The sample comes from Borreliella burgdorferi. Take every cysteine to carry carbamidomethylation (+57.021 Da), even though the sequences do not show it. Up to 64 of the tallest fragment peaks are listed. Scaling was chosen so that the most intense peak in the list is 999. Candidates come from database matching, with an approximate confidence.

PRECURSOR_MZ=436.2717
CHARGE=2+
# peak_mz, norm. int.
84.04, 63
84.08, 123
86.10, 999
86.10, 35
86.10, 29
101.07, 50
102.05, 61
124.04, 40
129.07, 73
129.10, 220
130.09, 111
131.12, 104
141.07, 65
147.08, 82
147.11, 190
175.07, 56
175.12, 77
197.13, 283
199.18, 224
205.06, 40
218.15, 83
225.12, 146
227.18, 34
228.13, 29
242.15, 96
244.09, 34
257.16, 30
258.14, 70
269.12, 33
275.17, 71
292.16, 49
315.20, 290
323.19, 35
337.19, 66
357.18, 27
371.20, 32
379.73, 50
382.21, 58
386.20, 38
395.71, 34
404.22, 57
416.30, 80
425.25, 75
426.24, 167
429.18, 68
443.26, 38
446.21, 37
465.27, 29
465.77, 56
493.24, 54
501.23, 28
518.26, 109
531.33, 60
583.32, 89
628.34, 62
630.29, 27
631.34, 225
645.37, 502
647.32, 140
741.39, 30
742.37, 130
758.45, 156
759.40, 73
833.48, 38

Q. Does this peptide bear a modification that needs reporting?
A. Yes, the peptide bears deamidation on N4.

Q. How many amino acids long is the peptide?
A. 7 residues in total.

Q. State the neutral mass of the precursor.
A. From (m/z − 1.00728) × 2 we get 870.529 Da.

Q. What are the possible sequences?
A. IINN(deam)IKR (95%)

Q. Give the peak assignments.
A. 175.12 -> y1, 416.30 -> y3, 531.33 -> y4, 645.37 -> y5, 323.19 -> y5++, 758.45 -> y6, 379.73 -> y6++, 227.18 -> b2, 628.34 -> y5-NH3, 199.18 -> a2, 84.08 -> imm. K-NH3, 86.10 -> imm. L/I

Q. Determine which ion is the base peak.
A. mz=86.10; ion=imm. L/I; description=the immonium ion of leucine or isoleucine

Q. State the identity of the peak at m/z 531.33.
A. The ion observed at m/z 531.33 is y4. It represents the last 4 residues (NIKR), charge 1+.

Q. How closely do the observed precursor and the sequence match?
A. With a calculated m/z of 436.2716, the error comes to +0.2 ppm.

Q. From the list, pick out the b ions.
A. b2.